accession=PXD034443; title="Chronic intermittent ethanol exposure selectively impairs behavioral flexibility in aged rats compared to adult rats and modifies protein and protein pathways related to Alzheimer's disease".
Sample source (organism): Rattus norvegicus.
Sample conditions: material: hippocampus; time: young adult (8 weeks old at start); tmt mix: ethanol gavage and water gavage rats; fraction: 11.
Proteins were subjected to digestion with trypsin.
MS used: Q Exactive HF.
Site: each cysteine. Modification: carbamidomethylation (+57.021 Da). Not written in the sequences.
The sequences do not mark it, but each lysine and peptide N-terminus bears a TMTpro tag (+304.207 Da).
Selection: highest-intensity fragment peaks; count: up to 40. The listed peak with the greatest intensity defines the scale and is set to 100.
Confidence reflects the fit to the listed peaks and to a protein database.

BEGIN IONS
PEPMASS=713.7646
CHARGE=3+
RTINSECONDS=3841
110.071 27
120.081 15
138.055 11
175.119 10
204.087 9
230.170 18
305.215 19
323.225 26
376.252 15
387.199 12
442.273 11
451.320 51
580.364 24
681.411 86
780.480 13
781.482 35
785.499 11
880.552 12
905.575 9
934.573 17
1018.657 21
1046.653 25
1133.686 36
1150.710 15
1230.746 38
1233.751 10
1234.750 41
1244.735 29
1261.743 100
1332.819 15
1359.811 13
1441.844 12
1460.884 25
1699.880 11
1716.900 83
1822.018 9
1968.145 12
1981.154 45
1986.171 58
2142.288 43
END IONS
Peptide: RQPVFISQVVTEK
Estimated probability: 90%
Lower-ranked matches: nothing close
PTMs: only the fixed ones
Formula: C85[13C]14H165N21[15N]4O26
Calculated monoisotopic mass: 2138.2709 Da
Share of listed intensity explained: 23%
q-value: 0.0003
Source protein: Protein transport protein Sec31A (Sec31a, Q9Z2Q1)
Residues: 423-435
Organism: Rattus norvegicus
Interpreted peaks:
- y3, 681.411
- y1, 451.320
- y2, 580.364
- cleaved tag, 305.215
- Imm-F, 120.081
- b9, 1359.811
- y4, 780.480
- b10-17, 1441.844
- b4, 785.499